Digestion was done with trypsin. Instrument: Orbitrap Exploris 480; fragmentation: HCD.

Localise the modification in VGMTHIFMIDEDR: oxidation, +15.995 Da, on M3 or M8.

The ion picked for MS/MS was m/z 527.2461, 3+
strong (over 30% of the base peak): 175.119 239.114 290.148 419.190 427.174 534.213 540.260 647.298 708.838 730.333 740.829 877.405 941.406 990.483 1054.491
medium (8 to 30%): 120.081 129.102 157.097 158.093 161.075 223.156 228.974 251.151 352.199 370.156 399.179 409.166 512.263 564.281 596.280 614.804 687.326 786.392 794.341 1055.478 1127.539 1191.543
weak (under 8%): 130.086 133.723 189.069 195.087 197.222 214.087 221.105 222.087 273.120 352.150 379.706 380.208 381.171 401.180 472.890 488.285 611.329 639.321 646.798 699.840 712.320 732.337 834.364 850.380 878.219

VGMTHIFM(ox)IDEDR, with M8 as the site. When tested against y9++ at 596.280, y7 at 941.406 and y8 at 1054.491, the placement at M8 holds and the placement at M3 does not.

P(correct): 99%
Fragment matches: 175.119 (y1); 290.148 (y2); 419.190 (y3); 534.213 (y4); 647.298 (y5); 794.341 (y6); 941.406 (y7); 1054.491 (y8); 1191.543 (y9); 596.280 (y9++); 646.798 (y10++); 712.320 (y11++); 740.829 (y12++); 157.097 (b2); 639.321 (b6); 786.392 (b7); 158.093 (y1-NH3); 273.120 (y2-NH3); 401.180 (y3-H2O); 730.333 (y6-CH4SO); 877.405 (y7-CH4SO); 990.483 (y8-CH4SO); 564.281 (y9-CH4SO++); 614.804 (y10-CH4SO++); 129.102 (a2); 611.329 (a6); 161.075 (int GM-CO); 189.069 (int GM); 221.105 (int TH-H2O); 223.156 (int HI-CO); 239.114 (int TH); 251.151 (int HI); 352.199 (int THI); 370.156 (int MTH); 427.174 (int GMTH); 120.081 (imm. F)